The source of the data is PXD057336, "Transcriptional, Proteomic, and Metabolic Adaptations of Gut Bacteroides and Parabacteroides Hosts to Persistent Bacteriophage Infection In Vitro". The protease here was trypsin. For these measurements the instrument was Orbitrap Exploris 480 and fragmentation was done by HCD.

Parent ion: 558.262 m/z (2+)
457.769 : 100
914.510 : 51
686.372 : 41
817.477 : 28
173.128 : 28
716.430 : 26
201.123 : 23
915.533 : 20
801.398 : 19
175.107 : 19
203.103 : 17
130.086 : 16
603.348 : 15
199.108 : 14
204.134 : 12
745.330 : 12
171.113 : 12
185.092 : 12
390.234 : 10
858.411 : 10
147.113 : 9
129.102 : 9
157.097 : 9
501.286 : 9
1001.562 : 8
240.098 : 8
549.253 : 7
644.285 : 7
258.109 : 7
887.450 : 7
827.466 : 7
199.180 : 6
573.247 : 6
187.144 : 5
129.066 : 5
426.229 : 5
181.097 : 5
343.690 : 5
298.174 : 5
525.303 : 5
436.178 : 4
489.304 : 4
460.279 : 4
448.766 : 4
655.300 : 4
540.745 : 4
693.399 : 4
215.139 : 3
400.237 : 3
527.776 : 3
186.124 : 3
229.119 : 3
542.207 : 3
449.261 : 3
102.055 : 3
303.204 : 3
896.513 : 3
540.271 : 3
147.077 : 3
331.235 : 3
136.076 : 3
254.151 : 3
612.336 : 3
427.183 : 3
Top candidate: EQLTAHC[Carbamidomethyl]EK, probability 0.90
Mods: carbamidomethylation on C7
Formula: C45H74N14O17S
Share of listed intensity explained: 14%
From protein: 2,3-bisphosphoglycerate-independent phosphoglycerate mutase (gpmI, A0A6N2X3N5)
Organism: Bacteroides intestinalis
Termini: one end was not made by the enzyme
Order taken from the database: E1-Q2, C7-E8
Peak identities: 102.055: a1, 129.102: y1-H2O, 130.086: y1-NH3, 147.113: y1, 240.098: b2-H2O, 258.109: b2, 436.178: y3, 549.253: p-H2O²⁺, 573.247: y4, 644.285: y5, 745.330: y6, 858.411: y7